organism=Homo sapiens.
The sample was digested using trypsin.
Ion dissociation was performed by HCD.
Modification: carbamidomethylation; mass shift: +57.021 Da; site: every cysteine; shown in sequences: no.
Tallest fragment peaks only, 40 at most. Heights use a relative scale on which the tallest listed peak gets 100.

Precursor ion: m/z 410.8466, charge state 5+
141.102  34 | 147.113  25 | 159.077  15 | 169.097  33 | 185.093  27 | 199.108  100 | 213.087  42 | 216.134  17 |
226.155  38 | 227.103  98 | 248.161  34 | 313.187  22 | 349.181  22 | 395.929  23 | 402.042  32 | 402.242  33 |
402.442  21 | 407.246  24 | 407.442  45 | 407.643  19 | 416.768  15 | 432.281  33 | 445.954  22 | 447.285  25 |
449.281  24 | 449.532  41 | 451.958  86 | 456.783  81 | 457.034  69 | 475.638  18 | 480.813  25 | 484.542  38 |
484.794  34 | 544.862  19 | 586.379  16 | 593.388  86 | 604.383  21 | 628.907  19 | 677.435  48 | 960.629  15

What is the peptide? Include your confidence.
PEPSKSAPAPKKGSKKAITK (prob. 0.99)

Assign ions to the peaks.
199.11 -> a2, 227.10 -> b2, 451.96 -> y13³⁺, 593.39 -> y11²⁺, 677.44 -> y13²⁺, 407.44 -> precursor-NH3⁵⁺, 226.16 -> int(PK), 141.10 -> int(AP-CO), 248.16 -> y2, 432.28 -> y4, 169.10 -> int(AP), 185.09 -> int(PS), 480.81 -> y9²⁺, 147.11 -> y1, 407.25 -> precursor-H2O⁵⁺, 395.93 -> y11³⁺, 313.19 -> int(PSK), 349.18 -> b7²⁺, 407.64 -> precursor-NH3⁵⁺+i, 544.86 -> y10²⁺, 628.91 -> y12²⁺, 475.64 -> y14³⁺, 216.13 -> int(SK), 416.77 -> y8²⁺, 159.08 -> int(SA), 960.63 -> y9

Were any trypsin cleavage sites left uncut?
5; cleavage was missed after K5, K11, K12, K15 and K16.

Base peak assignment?
You are looking at a2 at m/z 199.108, which corresponds to the first 2 residues (PE), charge 1+, minus CO.